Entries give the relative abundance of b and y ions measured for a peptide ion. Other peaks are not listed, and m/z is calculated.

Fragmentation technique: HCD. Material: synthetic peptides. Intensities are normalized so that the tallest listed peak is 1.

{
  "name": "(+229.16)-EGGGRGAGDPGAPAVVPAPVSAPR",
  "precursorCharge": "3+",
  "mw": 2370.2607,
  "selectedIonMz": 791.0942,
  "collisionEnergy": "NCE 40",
  "ms2": [[175.119,0.030,"y_1"],[272.172,0.050,"y_2"],[313.685,0.030,"y_6++"],[343.209,0.020,"y_3"],[343.693,0.030,"b_5++"],[359.213,0.030,"b_1"],[430.241,0.040,"y_4"],[436.233,0.010,"b_8++"],[473.256,0.010,"b_3"],[493.746,1.000,"b_9++"],[529.309,0.020,"y_5"],[530.277,0.020,"b_4"],[570.783,0.040,"b_11++"],[606.302,0.090,"b_12++"],[626.362,0.090,"y_6"],[654.828,0.070,"b_13++"],[690.347,0.170,"b_14++"],[697.399,0.040,"y_7"],[739.881,0.080,"b_15++"],[789.415,0.030,"b_16++"],[794.452,0.420,"y_8"],[871.458,0.010,"b_8"],[873.460,0.010,"b_18++"],[893.520,0.090,"y_9"],[986.485,0.230,"b_9"],[992.589,0.040,"y_10"],[1063.626,0.030,"y_11"],[1140.560,0.010,"b_11"],[1160.679,0.100,"y_12"],[1211.597,0.030,"b_12"],[1231.716,0.010,"y_13"],[1288.737,0.010,"y_14"],[1385.790,0.260,"y_15"]]
}

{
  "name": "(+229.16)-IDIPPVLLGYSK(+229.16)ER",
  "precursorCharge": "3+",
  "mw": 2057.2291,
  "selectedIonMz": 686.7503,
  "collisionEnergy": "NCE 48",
  "ms2": [[175.119,0.120,"y_1"],[304.162,0.050,"y_2"],[343.254,0.100,"b_1"],[458.281,1.000,"b_2"],[541.314,0.010,"y_7++"],[571.365,0.690,"b_3"],[597.856,0.020,"y_8++"],[661.419,0.010,"y_3"],[668.418,0.040,"b_4"],[695.916,0.030,"y_10++"],[744.443,0.020,"y_11++"],[748.451,0.020,"y_4"],[864.539,0.030,"b_6"],[911.515,0.010,"y_5"],[968.536,0.060,"y_6"],[1081.620,0.040,"y_7"],[1194.704,0.030,"y_8"],[1293.773,0.010,"y_9"],[1390.826,0.030,"y_10"],[1487.878,0.020,"y_11"]]
}

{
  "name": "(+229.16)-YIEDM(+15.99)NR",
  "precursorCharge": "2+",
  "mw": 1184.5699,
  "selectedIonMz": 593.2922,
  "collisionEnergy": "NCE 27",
  "ms2": [[175.119,0.210,"y_1"],[289.162,0.060,"y_2"],[393.234,0.240,"b_1"],[436.197,0.860,"y_3"],[506.318,0.150,"b_2"],[551.224,0.140,"y_4"],[635.360,0.310,"b_3"],[680.267,0.040,"y_5"],[750.387,1.000,"b_4"],[793.351,0.100,"y_6"],[897.423,0.060,"b_5"],[1011.465,0.060,"b_6"]]
}

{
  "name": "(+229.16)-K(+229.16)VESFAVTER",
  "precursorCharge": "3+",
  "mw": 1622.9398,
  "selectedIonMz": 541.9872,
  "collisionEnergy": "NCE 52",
  "ms2": [[175.119,1.000,"y_1"],[294.218,0.220,"b_1++"],[304.162,0.110,"y_2"],[343.752,0.100,"b_2++"],[405.209,0.100,"y_3"],[408.273,0.560,"b_3++"],[451.789,0.510,"b_4++"],[504.278,0.060,"y_4"],[525.323,0.170,"b_5++"],[560.842,0.060,"b_6++"],[575.315,0.070,"y_5"],[587.428,0.060,"b_1"],[722.383,0.020,"y_6"],[809.415,0.060,"y_7"],[815.539,0.030,"b_3"],[902.571,0.030,"b_4"],[1037.526,0.020,"y_9"],[1049.640,0.010,"b_5"]]
}

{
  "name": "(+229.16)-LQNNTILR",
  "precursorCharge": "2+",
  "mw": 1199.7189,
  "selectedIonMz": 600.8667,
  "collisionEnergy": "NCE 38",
  "ms2": [[175.119,1.000,"y_1"],[288.203,0.140,"y_2"],[343.254,0.380,"b_1"],[401.287,0.090,"y_3"],[471.313,0.250,"b_2"],[502.335,0.070,"y_4"],[585.356,0.180,"b_3"],[616.378,0.080,"y_5"],[699.399,0.290,"b_4"],[730.421,0.160,"y_6"],[800.446,0.600,"b_5"],[858.479,0.270,"y_7"],[913.530,0.370,"b_6"],[1026.615,0.220,"b_7"]]
}

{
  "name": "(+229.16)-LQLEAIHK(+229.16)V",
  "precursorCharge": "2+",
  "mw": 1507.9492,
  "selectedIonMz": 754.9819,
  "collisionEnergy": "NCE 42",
  "ms2": [[343.254,0.710,"b_1"],[471.313,0.830,"b_2"],[475.344,0.620,"y_2"],[584.397,0.310,"b_3"],[612.403,0.670,"y_3"],[696.442,0.070,"b_8++"],[713.440,0.900,"b_4"],[725.487,0.190,"y_4"],[784.477,1.000,"b_5"],[796.524,0.200,"y_5"],[897.561,0.470,"b_6"],[925.567,0.130,"y_6"],[1034.620,0.140,"b_7"],[1038.651,0.090,"y_7"],[1166.709,0.060,"y_8"]]
}

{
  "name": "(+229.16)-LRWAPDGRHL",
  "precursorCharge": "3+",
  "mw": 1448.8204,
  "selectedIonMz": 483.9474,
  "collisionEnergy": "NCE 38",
  "ms2": [[132.102,0.143,"y_1"],[250.181,0.363,"b_2++"],[269.161,0.352,"y_2"],[343.221,0.077,"b_3++"],[343.254,0.132,"b_1"],[347.685,0.176,"y_6++"],[378.740,0.132,"b_4++"],[427.266,0.077,"b_5++"],[482.283,0.439,"y_4"],[484.779,1.000,"b_6++"],[499.355,0.066,"b_2"],[513.290,0.154,"b_7++"],[591.341,0.297,"b_8++"],[597.310,0.209,"y_5"],[694.363,0.527,"y_6"],[765.400,0.077,"y_7"],[951.480,0.088,"y_8"],[968.552,0.033,"b_6"],[1025.573,0.055,"b_7"]]
}

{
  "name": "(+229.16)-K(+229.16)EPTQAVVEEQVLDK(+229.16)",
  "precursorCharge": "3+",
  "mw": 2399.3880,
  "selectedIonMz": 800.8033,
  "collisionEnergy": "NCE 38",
  "ms2": [[358.739,0.130,"b_2++"],[376.276,0.510,"y_1"],[407.265,0.020,"b_3++"],[457.789,0.090,"b_4++"],[491.303,0.240,"y_2"],[521.818,0.590,"b_5++"],[557.337,1.000,"b_6++"],[587.428,0.060,"b_1"],[604.387,0.380,"y_3"],[606.871,0.670,"b_7++"],[656.405,0.280,"b_8++"],[703.455,0.170,"y_4"],[716.471,0.080,"b_2"],[720.927,0.190,"b_9++"],[785.448,0.110,"b_10++"],[831.514,0.070,"y_5"],[849.477,0.060,"b_11++"],[914.571,0.020,"b_4"],[960.556,0.060,"y_6"],[1042.630,0.040,"b_5"],[1089.599,0.060,"y_7"],[1113.667,0.050,"b_6"],[1188.667,0.040,"y_8"],[1212.735,0.030,"b_7"],[1287.736,0.010,"y_9"],[1311.804,0.010,"b_8"]]
}

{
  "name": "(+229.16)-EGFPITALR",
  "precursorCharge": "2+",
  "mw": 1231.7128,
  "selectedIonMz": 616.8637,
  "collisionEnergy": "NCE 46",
  "ms2": [[175.119,0.630,"y_1"],[287.190,0.010,"y_5++"],[288.203,0.050,"y_2"],[359.213,0.150,"b_1"],[416.234,0.320,"b_2"],[460.288,0.040,"y_4"],[563.303,1.000,"b_3"],[573.372,0.020,"y_5"],[660.355,0.090,"b_4"],[670.425,0.110,"y_6"],[773.440,0.130,"b_5"],[817.493,0.020,"y_7"],[874.515,0.170,"y_8"],[945.524,0.020,"b_7"]]
}

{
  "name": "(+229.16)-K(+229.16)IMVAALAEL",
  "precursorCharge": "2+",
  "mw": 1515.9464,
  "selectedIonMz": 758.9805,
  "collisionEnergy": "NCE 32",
  "ms2": [[132.102,0.010,"y_1"],[261.145,0.030,"y_2"],[332.182,0.020,"y_3"],[445.266,0.020,"y_4"],[501.333,0.300,"b_5++"],[536.851,1.000,"b_6++"],[587.428,0.030,"b_1"],[593.393,0.980,"b_7++"],[628.912,0.790,"b_8++"],[693.433,0.660,"b_9++"],[700.512,0.020,"b_2"],[831.553,0.020,"b_3"],[930.621,0.040,"b_4"],[1001.658,0.060,"b_5"],[1072.695,0.120,"b_6"],[1185.779,0.070,"b_7"],[1256.817,0.050,"b_8"]]
}

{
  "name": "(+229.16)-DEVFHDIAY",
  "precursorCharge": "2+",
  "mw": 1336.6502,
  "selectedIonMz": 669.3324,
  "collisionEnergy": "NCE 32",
  "ms2": [[253.118,0.010,"y_2"],[429.221,0.090,"b_5++"],[474.240,0.020,"b_2"],[486.735,1.000,"b_6++"],[543.277,0.120,"b_7++"],[573.308,0.070,"b_3"],[578.795,0.090,"b_8++"],[720.377,0.200,"b_4"],[857.435,0.020,"b_5"],[972.462,0.030,"b_6"]]
}